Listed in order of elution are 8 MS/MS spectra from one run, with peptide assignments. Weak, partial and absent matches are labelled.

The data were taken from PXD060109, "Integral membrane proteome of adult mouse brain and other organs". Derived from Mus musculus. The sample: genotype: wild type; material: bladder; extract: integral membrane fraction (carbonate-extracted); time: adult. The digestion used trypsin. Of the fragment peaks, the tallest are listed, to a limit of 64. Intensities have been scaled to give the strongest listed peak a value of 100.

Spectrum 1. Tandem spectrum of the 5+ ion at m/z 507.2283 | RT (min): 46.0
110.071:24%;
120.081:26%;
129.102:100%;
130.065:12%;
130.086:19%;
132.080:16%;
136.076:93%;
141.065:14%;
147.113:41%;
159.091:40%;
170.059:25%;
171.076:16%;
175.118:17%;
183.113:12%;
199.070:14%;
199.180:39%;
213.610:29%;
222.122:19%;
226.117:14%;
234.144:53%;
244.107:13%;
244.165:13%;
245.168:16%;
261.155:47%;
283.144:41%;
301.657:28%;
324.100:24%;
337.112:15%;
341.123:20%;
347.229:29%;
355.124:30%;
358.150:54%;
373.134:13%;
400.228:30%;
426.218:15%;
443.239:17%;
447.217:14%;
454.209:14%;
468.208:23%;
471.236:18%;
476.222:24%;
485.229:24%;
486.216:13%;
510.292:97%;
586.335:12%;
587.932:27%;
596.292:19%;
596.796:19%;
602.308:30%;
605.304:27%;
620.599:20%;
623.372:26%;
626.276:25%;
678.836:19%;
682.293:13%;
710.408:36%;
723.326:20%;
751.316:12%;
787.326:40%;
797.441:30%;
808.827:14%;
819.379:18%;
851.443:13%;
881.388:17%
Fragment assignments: y(1) = 147.113, y(2) = 261.155, y(4) = 447.217, y(7) = 819.379, y(15)^2 = 881.388, y(15)^3 = 587.932, y(16)^3 = 626.276, b(2) = 244.107, b(3) = 358.150, b(4) = 471.236, y(1)-H2O = 129.102, y(1)-NH3 = 130.086, b(3)-NH3 = 341.123, b(4)-NH3 = 454.209, a(4) = 443.239, immonium H = 110.071, immonium Y = 136.076, immonium W = 159.091
Likeliest peptide: WGNINAN[Deamidated]GNDHYNNKEDKADNK [70%] or WGNIN[Deamidated]ANGNDHYNNKEDKADNK [10%]

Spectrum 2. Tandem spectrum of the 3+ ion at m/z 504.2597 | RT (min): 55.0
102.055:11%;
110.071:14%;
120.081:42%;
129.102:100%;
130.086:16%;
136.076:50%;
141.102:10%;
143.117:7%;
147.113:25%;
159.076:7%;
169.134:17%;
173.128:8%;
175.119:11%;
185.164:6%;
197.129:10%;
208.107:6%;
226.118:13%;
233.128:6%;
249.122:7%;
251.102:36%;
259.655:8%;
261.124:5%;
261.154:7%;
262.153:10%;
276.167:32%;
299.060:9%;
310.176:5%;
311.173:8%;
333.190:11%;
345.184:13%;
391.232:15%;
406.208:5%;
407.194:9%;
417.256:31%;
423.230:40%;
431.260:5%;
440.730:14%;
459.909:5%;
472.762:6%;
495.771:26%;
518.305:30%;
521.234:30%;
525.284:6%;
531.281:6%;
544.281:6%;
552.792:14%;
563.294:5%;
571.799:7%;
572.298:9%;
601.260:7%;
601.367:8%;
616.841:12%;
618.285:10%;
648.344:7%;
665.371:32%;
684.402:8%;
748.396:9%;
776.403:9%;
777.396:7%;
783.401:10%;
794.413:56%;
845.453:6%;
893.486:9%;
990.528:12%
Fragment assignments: y(1) = 175.119, y(3) = 417.256, y(4) = 518.305, y(4)^2 = 259.655, y(5) = 665.371, y(5)^2 = 333.190, y(6) = 794.413, y(7) = 893.486, y(8) = 990.528, y(8)^2 = 495.771, y(9)^2 = 552.792, y(10)^2 = 616.841, b(3) = 407.194, b(4) = 521.234, b(4)^2 = 261.124, b(5) = 618.285, y(5)-NH3 = 648.344, y(6)-H2O = 776.403, y(6)-NH3 = 777.396, y(9)-NH3^2 = 544.281, b(5)-NH3 = 601.260, a(2) = 251.102, internal-TG = 159.076, internal-PV-CO = 169.134, internal-PV = 197.129, internal-FT = 249.122, internal-NPV = 311.173, internal-YKN = 406.208, immonium E = 102.055, immonium F = 120.081, immonium Y = 136.076
Likeliest peptide: DYKNPVEFTGK[Carbamidomethyl]R [75%]

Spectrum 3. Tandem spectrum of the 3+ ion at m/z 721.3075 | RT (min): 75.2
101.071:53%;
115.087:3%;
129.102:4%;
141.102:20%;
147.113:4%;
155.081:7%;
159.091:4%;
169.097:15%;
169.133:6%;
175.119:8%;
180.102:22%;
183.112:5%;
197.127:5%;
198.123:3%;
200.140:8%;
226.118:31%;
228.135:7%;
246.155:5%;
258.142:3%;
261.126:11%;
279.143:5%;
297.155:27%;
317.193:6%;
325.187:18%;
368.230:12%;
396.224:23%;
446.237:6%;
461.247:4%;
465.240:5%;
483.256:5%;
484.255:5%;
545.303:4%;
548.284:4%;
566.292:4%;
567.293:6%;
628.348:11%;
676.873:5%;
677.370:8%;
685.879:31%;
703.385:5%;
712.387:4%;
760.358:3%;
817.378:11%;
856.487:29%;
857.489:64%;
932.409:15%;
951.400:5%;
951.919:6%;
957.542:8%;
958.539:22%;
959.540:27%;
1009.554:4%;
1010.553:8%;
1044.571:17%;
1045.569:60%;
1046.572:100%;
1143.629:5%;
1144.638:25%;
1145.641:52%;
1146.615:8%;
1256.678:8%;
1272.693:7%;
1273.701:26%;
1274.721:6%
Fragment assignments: y(1) = 147.113, y(3) = 461.247, y(6) = 760.358, y(7) = 817.378, y(8) = 932.409, y(16)^2 = 951.400, b(2) = 261.126, y(1)-H2O = 129.102, y(2)-NH3 = 258.142, b(2)-CH4SO = 197.127, b(4)-H2O = 484.255, immonium Q = 101.071, immonium W = 159.091
Likeliest peptide: LM[Oxidation]LQDHC[Carbamidomethyl]C[Carbamidomethyl]GVN[Deamidated]GPSDWQK [75%]

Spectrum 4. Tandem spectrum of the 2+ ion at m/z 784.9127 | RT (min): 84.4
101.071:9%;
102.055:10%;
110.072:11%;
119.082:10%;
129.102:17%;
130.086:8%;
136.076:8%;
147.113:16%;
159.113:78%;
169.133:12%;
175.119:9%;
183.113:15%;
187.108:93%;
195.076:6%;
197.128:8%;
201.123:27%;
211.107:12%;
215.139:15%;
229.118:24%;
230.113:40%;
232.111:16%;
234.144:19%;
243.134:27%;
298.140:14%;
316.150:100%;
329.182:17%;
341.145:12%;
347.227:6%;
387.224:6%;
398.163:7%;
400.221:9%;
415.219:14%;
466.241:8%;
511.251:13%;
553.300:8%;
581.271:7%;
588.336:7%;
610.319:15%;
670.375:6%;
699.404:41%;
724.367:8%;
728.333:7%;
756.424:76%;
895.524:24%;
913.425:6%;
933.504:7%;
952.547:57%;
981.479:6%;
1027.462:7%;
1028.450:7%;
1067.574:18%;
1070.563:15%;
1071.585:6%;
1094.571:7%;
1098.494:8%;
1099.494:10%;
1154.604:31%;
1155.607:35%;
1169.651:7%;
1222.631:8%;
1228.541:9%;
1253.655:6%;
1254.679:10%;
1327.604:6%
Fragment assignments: y(1) = 147.113, y(5) = 588.336, y(7) = 756.424, y(9) = 952.547, y(10) = 1067.574, y(11) = 1154.604, b(2) = 187.108, b(3) = 316.150, b(4) = 415.219, b(10) = 981.479, y(1)-H2O = 129.102, y(1)-NH3 = 130.086, b(3)-H2O = 298.140, a(2) = 159.113, a(4) = 387.224, internal-PV-CO = 169.133, internal-PV = 197.128, internal-VE-CO = 201.123, internal-VE-H2O = 211.107, internal-VE = 229.118, internal-PAGD[Carbamidomethyl]L = 511.251, internal-PAGD[Carbamidomethyl]LV = 610.319, immonium E = 102.055, y(11) isotope = 1155.607
Likeliest peptide: SVEVSDPVPAGD[Carbamidomethyl]LVK [70%]

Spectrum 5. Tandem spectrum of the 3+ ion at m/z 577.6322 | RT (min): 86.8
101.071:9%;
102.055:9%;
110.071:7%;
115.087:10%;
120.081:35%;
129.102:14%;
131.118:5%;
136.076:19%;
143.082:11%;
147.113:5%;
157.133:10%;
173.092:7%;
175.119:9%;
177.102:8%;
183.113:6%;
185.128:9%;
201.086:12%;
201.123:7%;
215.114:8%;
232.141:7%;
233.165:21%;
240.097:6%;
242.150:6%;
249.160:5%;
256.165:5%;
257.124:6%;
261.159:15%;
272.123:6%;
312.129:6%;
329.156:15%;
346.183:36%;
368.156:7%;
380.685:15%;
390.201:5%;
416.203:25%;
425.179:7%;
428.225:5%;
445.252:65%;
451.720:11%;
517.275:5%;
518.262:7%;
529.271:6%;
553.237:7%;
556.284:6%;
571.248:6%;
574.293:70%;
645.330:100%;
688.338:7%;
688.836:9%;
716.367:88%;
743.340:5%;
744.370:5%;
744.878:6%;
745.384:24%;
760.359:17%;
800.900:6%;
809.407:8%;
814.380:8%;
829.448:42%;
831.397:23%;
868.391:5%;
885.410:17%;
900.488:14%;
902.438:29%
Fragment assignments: no ion series assigned
Likeliest peptide: no reliable match

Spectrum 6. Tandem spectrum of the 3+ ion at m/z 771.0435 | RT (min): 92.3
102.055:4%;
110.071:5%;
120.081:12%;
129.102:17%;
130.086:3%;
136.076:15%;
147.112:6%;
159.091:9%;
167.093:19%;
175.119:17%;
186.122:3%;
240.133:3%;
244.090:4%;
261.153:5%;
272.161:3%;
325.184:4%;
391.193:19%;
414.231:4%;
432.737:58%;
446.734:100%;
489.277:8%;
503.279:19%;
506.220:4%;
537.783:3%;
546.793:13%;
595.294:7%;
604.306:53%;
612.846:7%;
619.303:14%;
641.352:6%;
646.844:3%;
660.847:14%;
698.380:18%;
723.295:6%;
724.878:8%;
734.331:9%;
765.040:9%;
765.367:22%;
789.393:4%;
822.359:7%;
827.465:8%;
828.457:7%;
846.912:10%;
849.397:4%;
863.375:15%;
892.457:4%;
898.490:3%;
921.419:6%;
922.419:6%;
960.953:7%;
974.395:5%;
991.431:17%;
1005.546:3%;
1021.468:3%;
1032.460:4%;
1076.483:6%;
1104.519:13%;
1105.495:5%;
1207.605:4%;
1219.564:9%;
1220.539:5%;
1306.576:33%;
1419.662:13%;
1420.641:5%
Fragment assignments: y(1) = 175.119, y(3) = 391.193, y(4) = 506.220, y(5) = 619.303, y(6) = 734.331, y(7) = 863.375, y(8) = 991.431, y(9) = 1104.519, y(11) = 1306.576, y(12) = 1419.662, y(17)^2 = 1021.468, b(6) = 698.380, b(7) = 892.457, b(7)^2 = 446.734, b(8) = 1005.546, b(8)^2 = 503.279, b(9)^2 = 546.793, b(10) = 1207.605, b(10)^2 = 604.306, b(11)^2 = 660.847, b(12)^2 = 724.878, b(13)^2 = 789.393, b(14)^2 = 846.912, b(9)-H2O^2 = 537.783, prec-H2O^3 = 765.040, prec-NH3^3 = 765.367, immonium E = 102.055, immonium H = 110.071
Likeliest peptide: IRELEGH[Carbamidomethyl]ISDLQEDLDSER [60%] or IRE[Carbamidomethyl]LEGHISDLQEDLDSER [5%] or IRELE[Carbamidomethyl]GHISDLQEDLDSER [5%]

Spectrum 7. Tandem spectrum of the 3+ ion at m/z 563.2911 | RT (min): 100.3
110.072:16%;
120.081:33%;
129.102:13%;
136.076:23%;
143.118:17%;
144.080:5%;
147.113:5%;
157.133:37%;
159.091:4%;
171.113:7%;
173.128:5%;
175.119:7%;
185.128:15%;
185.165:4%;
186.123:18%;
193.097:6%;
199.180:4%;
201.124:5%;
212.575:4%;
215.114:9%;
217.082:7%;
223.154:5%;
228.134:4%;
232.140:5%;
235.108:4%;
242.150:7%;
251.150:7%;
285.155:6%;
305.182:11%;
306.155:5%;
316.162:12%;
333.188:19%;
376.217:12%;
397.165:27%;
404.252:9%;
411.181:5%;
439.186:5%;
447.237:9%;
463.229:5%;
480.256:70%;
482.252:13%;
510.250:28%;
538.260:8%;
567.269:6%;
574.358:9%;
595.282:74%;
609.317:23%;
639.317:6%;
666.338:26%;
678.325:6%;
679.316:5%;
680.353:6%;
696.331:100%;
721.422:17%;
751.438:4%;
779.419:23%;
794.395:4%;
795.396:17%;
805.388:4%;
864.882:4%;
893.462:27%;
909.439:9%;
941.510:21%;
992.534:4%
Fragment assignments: no ion series assigned
Likeliest peptide: unassigned

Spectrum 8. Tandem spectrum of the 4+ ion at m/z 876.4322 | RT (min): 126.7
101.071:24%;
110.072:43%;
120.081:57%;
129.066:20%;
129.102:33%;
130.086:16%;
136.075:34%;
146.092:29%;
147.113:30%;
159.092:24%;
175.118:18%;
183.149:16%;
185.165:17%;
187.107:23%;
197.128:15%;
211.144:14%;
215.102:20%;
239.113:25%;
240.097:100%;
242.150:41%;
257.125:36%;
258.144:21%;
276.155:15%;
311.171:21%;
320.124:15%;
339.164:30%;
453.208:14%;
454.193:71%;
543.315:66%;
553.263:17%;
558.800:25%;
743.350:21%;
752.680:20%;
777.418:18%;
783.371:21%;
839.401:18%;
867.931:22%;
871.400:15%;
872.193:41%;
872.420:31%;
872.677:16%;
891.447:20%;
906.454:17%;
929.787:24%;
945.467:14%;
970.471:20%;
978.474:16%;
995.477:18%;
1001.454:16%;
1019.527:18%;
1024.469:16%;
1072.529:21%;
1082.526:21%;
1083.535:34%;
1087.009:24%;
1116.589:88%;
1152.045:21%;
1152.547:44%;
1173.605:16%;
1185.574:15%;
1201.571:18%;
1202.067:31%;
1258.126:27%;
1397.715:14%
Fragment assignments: y(1) = 147.113, y(2) = 276.155, y(5) = 543.315, y(7) = 777.418, y(8) = 906.454, y(9) = 1019.527, y(10) = 1116.589, y(10)^2 = 558.800, y(20)^2 = 1152.045, y(21)^2 = 1201.571, y(22)^2 = 1258.126, y(26)^3 = 978.474, b(2) = 257.125, y(1)-H2O = 129.102, y(1)-NH3 = 130.086, y(2)-H2O = 258.144, b(2)-H2O = 239.113, b(2)-NH3 = 240.097, b(3)-NH3 = 339.164, b(4)-H2O = 453.208, b(4)-NH3 = 454.193, b(5)-NH3 = 553.263, b(8)-H2O = 871.400, b(9)-H2O = 970.471, b(10)-H2O = 1083.535, a(1) = 101.071, internal-LP-CO = 183.149, internal-VD-CO = 187.107, internal-LP = 211.144, internal-VD = 215.102, internal-FDG = 320.124, immonium H = 110.072, immonium F = 120.081, y(20)^2 isotope = 1152.547, y(21)^2 isotope = 1202.067
Likeliest peptide: QQVDVFDGVLVC[Carbamidomethyl]TGHHTDAH[Carbamidomethyl]LPLESFPGIEK [10%] or QQVDVFDGVLVC[Carbamidomethyl]TGHH[Carbamidomethyl]TDAHLPLESFPGIEK [10%] or QQVDVFDGVLVC[Carbamidomethyl]TGH[Carbamidomethyl]HTDAHLPLESFPGIEK [10%]